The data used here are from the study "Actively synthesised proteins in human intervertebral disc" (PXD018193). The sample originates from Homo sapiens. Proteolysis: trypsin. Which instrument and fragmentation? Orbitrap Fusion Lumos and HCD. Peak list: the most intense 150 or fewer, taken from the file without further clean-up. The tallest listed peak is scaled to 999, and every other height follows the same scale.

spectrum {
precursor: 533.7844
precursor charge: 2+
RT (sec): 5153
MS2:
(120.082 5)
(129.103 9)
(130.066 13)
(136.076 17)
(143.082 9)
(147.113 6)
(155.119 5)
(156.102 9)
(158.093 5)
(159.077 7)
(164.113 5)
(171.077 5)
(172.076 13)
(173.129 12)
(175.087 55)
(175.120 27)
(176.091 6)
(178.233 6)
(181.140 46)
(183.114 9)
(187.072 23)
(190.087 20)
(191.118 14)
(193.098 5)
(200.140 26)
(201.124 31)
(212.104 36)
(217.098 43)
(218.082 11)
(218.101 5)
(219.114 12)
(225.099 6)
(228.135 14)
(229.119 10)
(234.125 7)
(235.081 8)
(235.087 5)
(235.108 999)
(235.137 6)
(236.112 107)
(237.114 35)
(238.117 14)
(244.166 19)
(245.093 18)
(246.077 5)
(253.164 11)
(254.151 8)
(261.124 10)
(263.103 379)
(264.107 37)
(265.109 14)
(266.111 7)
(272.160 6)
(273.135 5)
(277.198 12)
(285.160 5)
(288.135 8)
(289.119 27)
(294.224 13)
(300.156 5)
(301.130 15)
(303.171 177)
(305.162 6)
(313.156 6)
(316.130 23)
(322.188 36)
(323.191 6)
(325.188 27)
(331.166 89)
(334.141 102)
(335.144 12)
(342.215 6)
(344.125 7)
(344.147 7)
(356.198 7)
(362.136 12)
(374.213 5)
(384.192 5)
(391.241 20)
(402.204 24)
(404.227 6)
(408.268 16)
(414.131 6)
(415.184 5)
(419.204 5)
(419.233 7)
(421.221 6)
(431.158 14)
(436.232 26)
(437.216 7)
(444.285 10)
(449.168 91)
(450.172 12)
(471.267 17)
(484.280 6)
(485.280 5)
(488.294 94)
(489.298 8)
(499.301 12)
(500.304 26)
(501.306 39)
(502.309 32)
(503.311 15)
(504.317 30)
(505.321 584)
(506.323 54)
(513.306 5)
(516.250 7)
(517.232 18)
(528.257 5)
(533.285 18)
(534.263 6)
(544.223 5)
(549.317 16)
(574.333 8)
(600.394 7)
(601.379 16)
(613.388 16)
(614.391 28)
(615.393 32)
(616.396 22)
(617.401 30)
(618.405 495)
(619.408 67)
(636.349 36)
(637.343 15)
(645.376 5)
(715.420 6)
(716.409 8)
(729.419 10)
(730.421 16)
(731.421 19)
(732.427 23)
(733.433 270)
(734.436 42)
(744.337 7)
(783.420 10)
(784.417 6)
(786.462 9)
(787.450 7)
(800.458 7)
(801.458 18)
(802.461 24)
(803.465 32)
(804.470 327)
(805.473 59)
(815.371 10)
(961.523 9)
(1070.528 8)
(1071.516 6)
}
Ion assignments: immonium F = 120.08; int AD-CO = 159.08; y(1)-NH3 = 164.11; y(1) = 181.14; int AD = 187.07; int FA-CO = 191.12; int NL-CO = 200.14; int DI-CO = 201.12; int PN = 212.10; int FA = 219.11; int NL = 228.14; int DI = 229.12; a(2) = 235.11; a(2)+i = 236.11; a(2)+2i = 237.11; a(2)+3i = 238.12; b(2)-H2O = 245.09; y(4)²⁺ = 253.16; b(2) = 263.10; b(2)+i = 264.11; b(2)+2i = 265.11; y(2)-NH3 = 277.20; y(2) = 294.22; int ADI = 300.16; b(3)-H2O = 316.13; int IPN = 325.19; b(3) = 334.14; b(3)+i = 335.14; y(3)-NH3 = 391.24; y(3) = 408.27; b(4)-H2O = 431.16; b(4) = 449.17; b(4)+i = 450.17; y(4)-NH3 = 488.29; y(4)-NH3+i = 489.30; y(4) = 505.32; y(4)+i = 506.32; y(5)-NH3 = 601.38; y(5) = 618.41; y(5)+i = 619.41; y(6)-H2O = 715.42; y(6)-NH3 = 716.41; y(6) = 733.43; y(6)+i = 734.44; y(7)-H2O = 786.46; y(7)-NH3 = 787.45; y(7) = 804.47; y(7)+i = 805.47
Peptide matches:
  DFADIPNLR(+6.02) (confidence 99%)
Modified residues: a heavy SILAC label on R9 | Elemental formula: C41[13C]6H73N13O15 | Calculated mass: 1065.5550 Da | Share of listed intensity explained: 73% | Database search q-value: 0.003 | Precursor neutral mass: 1065.554 Da | Residues the ladder does not order: D1-F2